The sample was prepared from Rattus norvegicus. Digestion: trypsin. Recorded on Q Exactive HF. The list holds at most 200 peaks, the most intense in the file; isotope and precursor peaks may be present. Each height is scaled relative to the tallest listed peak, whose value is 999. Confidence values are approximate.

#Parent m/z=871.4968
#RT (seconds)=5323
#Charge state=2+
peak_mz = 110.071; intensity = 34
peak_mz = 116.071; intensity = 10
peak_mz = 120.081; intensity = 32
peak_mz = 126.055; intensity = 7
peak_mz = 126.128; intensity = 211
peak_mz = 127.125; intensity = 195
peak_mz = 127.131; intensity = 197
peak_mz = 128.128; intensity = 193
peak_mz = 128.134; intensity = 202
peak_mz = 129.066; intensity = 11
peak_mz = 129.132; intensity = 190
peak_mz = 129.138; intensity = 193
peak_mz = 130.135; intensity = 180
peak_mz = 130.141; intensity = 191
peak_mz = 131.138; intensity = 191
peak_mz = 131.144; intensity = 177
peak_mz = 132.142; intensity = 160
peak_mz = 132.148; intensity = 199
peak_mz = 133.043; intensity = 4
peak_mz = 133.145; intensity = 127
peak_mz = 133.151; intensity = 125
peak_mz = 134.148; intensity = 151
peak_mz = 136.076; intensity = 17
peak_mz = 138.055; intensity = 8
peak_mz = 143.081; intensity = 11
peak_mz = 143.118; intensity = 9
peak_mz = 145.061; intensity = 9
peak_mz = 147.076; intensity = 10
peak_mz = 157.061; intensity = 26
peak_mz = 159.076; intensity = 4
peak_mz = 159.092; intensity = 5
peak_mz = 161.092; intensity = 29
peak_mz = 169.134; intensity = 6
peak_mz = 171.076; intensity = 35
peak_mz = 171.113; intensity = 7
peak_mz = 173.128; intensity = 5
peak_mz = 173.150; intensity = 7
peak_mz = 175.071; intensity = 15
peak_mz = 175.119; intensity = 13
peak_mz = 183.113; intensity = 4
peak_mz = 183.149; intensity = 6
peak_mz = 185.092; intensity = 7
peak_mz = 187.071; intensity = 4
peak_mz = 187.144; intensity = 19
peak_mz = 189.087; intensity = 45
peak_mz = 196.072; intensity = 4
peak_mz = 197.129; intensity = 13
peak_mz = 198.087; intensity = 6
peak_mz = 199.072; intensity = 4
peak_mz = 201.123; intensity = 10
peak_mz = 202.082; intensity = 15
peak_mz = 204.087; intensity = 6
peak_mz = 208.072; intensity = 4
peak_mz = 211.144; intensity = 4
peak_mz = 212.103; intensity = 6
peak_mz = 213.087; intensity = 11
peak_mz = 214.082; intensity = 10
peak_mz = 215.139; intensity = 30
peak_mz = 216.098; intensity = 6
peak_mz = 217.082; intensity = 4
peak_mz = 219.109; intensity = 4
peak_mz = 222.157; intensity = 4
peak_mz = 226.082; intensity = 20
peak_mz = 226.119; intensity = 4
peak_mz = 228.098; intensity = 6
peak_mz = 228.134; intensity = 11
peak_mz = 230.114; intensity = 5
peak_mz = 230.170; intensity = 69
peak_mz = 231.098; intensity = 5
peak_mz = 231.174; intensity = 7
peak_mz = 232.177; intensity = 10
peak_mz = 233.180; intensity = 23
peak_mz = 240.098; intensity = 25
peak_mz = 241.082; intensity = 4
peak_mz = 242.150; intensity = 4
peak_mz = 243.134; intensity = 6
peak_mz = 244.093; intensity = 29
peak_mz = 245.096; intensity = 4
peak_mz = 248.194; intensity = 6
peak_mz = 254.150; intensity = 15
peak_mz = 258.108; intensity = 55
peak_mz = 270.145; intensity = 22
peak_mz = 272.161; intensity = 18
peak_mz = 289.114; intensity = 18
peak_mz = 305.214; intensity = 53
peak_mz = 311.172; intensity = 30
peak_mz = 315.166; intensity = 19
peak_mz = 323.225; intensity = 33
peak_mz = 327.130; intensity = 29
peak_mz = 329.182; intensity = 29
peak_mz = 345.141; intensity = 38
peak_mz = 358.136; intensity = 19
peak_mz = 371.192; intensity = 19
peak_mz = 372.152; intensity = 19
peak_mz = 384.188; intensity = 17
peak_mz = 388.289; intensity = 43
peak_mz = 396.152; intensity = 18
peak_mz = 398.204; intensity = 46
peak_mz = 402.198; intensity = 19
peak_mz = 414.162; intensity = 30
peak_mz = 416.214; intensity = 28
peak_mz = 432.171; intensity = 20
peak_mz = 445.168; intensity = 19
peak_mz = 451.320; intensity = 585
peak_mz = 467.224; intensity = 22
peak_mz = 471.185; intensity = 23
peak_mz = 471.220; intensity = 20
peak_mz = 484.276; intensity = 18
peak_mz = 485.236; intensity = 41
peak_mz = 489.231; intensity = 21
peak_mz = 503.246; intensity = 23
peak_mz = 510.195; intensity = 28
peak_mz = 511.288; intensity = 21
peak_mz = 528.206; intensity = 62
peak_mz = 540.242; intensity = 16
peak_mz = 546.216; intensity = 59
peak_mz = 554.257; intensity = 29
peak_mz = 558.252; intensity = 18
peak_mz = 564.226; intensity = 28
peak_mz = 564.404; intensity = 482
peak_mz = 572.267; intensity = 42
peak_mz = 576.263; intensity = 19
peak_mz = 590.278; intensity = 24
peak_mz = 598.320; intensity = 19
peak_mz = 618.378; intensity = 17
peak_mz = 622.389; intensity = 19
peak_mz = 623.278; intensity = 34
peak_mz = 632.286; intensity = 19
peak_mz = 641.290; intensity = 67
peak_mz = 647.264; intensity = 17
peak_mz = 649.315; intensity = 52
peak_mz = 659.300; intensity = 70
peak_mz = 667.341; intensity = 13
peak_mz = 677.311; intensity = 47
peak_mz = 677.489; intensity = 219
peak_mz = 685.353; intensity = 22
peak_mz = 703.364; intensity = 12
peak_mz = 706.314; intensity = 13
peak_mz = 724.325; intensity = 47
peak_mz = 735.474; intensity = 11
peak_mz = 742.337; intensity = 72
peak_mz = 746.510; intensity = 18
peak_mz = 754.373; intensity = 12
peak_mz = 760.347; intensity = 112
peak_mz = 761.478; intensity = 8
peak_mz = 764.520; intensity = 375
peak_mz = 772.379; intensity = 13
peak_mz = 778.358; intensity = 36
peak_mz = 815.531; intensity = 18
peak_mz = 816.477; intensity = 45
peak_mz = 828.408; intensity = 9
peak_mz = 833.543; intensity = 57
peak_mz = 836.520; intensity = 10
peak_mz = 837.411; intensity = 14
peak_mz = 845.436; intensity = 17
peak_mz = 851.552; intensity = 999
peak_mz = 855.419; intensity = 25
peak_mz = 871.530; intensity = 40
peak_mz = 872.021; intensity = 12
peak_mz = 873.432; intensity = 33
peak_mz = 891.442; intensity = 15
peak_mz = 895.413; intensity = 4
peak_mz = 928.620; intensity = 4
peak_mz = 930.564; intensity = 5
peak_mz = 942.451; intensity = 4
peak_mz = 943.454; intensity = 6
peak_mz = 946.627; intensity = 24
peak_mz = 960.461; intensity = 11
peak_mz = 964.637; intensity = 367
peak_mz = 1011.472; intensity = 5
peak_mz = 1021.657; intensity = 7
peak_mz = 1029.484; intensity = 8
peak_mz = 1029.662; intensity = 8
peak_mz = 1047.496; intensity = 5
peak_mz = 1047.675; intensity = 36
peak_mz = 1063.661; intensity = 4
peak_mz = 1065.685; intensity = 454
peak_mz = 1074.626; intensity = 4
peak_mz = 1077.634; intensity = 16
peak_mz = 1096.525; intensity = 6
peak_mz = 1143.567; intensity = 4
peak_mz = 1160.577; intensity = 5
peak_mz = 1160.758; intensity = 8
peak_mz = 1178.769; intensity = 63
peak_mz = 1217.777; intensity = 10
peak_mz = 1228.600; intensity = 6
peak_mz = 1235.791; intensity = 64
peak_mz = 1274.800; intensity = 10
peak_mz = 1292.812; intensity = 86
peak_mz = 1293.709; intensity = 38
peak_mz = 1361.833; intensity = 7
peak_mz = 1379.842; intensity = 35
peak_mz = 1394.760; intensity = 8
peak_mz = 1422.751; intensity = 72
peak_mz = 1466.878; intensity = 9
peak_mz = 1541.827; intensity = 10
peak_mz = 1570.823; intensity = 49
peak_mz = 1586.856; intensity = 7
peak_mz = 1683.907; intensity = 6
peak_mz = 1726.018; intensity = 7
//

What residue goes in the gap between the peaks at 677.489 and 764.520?
The peaks are 87.031 apart, matching serine (S) with residue mass 87.032.

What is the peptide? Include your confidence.
TSSSSGGLTISSLLK[TMTpro], 99%

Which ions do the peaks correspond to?
y1 451.320; y2 564.404; y3 677.489; y4 764.520; y5 851.552; y6 964.637; y7 1065.685; y8 1178.769; y9 1235.791; y10 1292.812; y11 1379.842; y12 1466.878; b2 189.087; b7 564.226; b8 677.311; b9 778.358; b10 891.442; y4-H2O 746.510; y5-H2O 833.543; y6-H2O 946.627; y7-H2O 1047.675; y8-H2O 1160.758; y9-H2O 1217.777; y10-H2O 1274.800; y11-H2O 1361.833; b2-H2O 171.076; b3-H2O 258.108; b4-H2O 345.141; b5-H2O 432.171; b7-H2O 546.216; b8-H2O 659.300; b9-H2O 760.347; b10-H2O 873.432; b11-H2O 960.461; b12-H2O 1047.496; b13-H2O 1160.577; a2 161.092; a8 649.315; internal GL-CO 143.118; internal SG 145.061; internal SS-CO 147.076; internal SS-H2O 157.061; internal GL 171.113; internal IS-CO 173.128; internal SS 175.071; internal IS-H2O 183.113; internal LT-CO 187.144; internal LT-H2O 197.129; internal IS 201.123; internal SGG 202.082; internal LT 215.139; internal GGL 228.134; internal GLT-H2O 254.150; internal GLT 272.161; internal SSGG 289.114; internal SGGL 315.166; internal GGLT 329.182; cleaved tag 305.214; reporter ion 126.128; reporter ion 127.125; reporter ion 127.131; reporter ion 128.128; reporter ion 128.134; reporter ion 129.132; reporter ion 129.138; reporter ion 130.135; reporter ion 130.141; reporter ion 131.138; reporter ion 131.144; reporter ion 132.142; reporter ion 132.148; reporter ion 133.145; reporter ion 133.151; reporter ion 134.148